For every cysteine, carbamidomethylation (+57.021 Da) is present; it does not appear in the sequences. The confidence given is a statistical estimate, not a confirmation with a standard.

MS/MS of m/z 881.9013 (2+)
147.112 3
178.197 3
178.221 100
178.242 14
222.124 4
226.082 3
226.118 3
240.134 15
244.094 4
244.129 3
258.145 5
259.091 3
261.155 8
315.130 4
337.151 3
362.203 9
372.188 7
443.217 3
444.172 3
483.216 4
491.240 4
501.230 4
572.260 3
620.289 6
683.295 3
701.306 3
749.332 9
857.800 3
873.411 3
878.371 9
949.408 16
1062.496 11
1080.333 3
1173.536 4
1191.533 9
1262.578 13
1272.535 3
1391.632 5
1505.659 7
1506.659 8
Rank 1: EKNEAELAEEEETNK
Est. probability: 0.99
Modifications: none
Formula: C71H115N19O33
Theoretical neutral mass: 1761.7905 Da
Precursor mass error: -1.4 ppm
Bonds covered: 13 of 14
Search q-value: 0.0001
Measured neutral mass: 1761.788 Da
Order taken from the database: E1-K2
Explained peaks: [(147.112, "y1"), (261.155, "y2"), (362.203, "y3"), (491.240, "y4"), (620.289, "y5"), (749.332, "y6"), (878.371, "y7"), (949.408, "y8"), (1062.496, "y9"), (1191.533, "y10"), (1262.578, "y11"), (1391.632, "y12"), (1505.659, "y13"), (258.145, "b2"), (372.188, "b3"), (501.230, "b4"), (572.260, "b5"), (701.306, "b6"), (443.217, "b8(2+)"), (244.129, "y2-17"), (1173.536, "y10-18"), (240.134, "b2-18"), (483.216, "b4-18"), (683.295, "b6-18"), (226.082, "int. NE-18"), (244.094, "int. NE"), (259.091, "int. EE"), (315.130, "int. NEA"), (444.172, "int. NEAE"), (1506.659, "y13 isotope")]

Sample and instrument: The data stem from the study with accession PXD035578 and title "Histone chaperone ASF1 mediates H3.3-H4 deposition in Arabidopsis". Species of origin: Arabidopsis thaliana. Recorded for this sample: strain: Col-0; method: IP-MS, 140 min gradient, Orbitrap. Cleavage enzyme: trypsin. Fragmentation: HCD.